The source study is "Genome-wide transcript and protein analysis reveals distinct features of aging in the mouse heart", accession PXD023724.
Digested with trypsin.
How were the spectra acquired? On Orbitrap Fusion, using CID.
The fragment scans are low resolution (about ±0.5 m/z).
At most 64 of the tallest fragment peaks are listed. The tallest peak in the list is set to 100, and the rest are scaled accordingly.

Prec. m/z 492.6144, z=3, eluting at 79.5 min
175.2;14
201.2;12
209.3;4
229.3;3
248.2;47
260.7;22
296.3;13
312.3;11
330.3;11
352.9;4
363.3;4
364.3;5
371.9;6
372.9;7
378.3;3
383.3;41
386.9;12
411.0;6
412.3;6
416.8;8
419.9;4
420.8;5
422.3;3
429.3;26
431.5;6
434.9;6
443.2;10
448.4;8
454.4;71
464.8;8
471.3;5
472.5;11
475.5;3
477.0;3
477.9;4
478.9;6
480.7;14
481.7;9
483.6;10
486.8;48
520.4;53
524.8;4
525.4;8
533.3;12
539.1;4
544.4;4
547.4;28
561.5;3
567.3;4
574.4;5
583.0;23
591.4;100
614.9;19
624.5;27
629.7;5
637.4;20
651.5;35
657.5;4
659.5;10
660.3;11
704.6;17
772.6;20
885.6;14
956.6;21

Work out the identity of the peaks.
y1 175.2; y4++ 260.7; y5++ 296.3; y2 312.3; b4++ 330.3; y6++ 352.9; y3 383.3; b5++ 386.9; b6++ 443.2; b7++ 478.9; p-H2O+++ 486.8; y4 520.4; a3 544.4; b8++ 547.4; b9++ 583.0; y5 591.4; b10++ 651.5; b4 659.5; y6 704.6; b5 772.6; b6 885.6; b7 956.6

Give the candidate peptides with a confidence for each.
[TMT6plex]-DLNSLIAHAHR
Estimated probability: 99%

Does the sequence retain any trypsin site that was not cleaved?
Zero missed sites.